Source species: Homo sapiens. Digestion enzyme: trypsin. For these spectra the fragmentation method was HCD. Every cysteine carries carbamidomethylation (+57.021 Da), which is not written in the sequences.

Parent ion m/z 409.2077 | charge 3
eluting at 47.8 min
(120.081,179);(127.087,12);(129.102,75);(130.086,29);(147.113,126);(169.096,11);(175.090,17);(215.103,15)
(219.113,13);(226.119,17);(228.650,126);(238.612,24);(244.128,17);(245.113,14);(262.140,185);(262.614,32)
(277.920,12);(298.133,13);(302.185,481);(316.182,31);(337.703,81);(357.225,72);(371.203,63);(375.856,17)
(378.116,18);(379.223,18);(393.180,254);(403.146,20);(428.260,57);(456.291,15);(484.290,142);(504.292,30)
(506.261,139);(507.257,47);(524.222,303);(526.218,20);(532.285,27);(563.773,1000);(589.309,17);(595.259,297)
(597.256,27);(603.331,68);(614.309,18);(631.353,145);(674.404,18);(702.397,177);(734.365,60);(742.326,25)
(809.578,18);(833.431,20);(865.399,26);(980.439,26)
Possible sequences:
1. VDRIFAMMDK [99%]
Modifications: none | Precursor mass error: +1.4 ppm | Bond coverage: 9 of 9 | Taxon: Homo sapiens
What each peak is: [(147.113, "y1+"), (262.140, "y2+"), (393.180, "y3+"), (524.222, "y4+"), (262.614, "y4++"), (595.259, "y5+"), (298.133, "y5++"), (742.326, "y6+"), (506.261, "y8++"), (563.773, "y9++"), (215.103, "b2+"), (371.203, "b3+"), (484.290, "b4+"), (631.353, "b5+"), (316.182, "b5++"), (702.397, "b6+"), (833.431, "b7+"), (129.102, "y1-H2O+"), (130.086, "y1-NH3+"), (244.128, "y2-H2O+"), (245.113, "y2-NH3+"), (456.291, "a4+"), (674.404, "a6+"), (219.113, "internal FA"), (378.116, "internal MMD"), (532.285, "internal DRIF"), (120.081, "immonium F")]